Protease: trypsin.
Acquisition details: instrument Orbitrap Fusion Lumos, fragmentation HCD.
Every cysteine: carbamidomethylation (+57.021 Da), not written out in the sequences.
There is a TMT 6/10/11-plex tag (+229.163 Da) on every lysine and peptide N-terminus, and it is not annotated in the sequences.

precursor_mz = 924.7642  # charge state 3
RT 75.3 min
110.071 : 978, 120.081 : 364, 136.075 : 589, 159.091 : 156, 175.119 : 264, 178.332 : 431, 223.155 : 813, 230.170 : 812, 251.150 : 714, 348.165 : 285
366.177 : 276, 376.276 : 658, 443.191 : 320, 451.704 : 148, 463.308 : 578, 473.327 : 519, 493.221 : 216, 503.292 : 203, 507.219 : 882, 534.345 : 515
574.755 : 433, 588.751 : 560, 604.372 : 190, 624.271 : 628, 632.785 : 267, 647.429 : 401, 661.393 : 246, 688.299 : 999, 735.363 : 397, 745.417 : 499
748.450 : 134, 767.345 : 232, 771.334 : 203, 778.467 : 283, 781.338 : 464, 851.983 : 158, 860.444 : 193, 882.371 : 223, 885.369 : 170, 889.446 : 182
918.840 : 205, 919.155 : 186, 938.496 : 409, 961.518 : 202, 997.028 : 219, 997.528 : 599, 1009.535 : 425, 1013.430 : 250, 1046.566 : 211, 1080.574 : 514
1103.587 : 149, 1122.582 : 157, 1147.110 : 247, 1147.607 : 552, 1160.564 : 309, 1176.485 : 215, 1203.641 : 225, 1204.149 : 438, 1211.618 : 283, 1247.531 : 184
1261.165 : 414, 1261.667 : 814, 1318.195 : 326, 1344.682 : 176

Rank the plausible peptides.
CDHENQYAQWMAACMLASK
Confidence: confident
Also possible: n/a

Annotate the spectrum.
376.276: y1
463.308: y2
534.345: y3
647.429: y4
778.467: y5
938.496: y6
1009.535: y7
1080.574: y8
1211.618: y9
771.334: b4
885.369: b5
443.191: b5++
1013.430: b6
507.219: b6++
1176.485: b7
588.751: b7++
1247.531: b8
624.271: b8++
688.299: b9++
781.338: b10++
882.371: b12++
223.155: y2-H2O++
110.071: imm(H)
136.075: imm(Y)
159.091: imm(W)
230.170: tag ion

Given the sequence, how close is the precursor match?
We calculate m/z 924.7637, so the error is +0.5 ppm.

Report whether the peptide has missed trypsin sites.
No missed cleavages.

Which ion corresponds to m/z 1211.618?
m/z: 1211.618 | Ion: y9 | Description: the last 9 residues (MAACMLASK), charge 1+